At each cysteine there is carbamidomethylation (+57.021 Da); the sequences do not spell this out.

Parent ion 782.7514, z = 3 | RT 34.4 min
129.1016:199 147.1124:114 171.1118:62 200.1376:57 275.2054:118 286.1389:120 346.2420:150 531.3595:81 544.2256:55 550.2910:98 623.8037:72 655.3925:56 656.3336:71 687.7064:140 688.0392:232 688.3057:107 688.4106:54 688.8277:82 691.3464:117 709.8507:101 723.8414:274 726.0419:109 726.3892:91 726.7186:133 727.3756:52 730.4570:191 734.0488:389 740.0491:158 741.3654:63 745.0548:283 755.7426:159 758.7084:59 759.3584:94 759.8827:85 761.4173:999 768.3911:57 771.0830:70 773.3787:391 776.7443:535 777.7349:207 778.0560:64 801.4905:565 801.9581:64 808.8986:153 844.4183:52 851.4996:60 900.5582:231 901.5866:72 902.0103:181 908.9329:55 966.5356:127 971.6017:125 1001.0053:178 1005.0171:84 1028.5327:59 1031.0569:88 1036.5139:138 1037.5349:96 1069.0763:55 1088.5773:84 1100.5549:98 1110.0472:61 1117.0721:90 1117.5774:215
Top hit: LGDEETVRKAM[Oxidation]EAVAAQGKAKK
How sure: 0.99
Alternative assignments: none found
Modifications: oxidation on M11 | Molecular formula: C98H172N30O34S | Error: -2.1 ppm | Backbone bonds with an ion: 19 of 21 | Measured neutral mass: 2345.232 Da
Identified fragments: 761.4173 [precursor-CH4SO+++]; 801.4905 [y8+]; 776.7443 [precursor-H2O+++]; 773.3787 [b14++]; 745.0548 [y21+++]; 723.8414 [b13++]; 688.0392 [y19+++ M+1]; 900.5582 [y9+]; 1117.5774 [y21++ M+1]; 129.1016 [y1-H2O+]; 730.4570 [y7+]; 902.0103 [y17++]; 1001.0053 [b19++]; 808.8986 [b15++]; 346.2420 [y3+]; 687.7064 [y19+++]; 1036.5139 [b20++]; 966.5356 [y18++]; 971.6017 [y10+]; 286.1389 [b3+]; 275.2054 [y2+]; 147.1124 [y1+]; 1100.5549 [b21++]; 550.2910 [b10++]; 1117.0721 [y21++]; 1031.0569 [y19++]; 1088.5773 [y20++]; 531.3595 [y5+]; 623.8037 [b11++]; 801.9581 [y15++]; 171.1118 [b2+]; 851.4996 [y16++]; 1028.5327 [b9+]; 200.1376 [internal KA]; 544.2256 [b5+]; 844.4183 [b16++]

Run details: This sample is of Homo sapiens origin. Fragmented by HCD.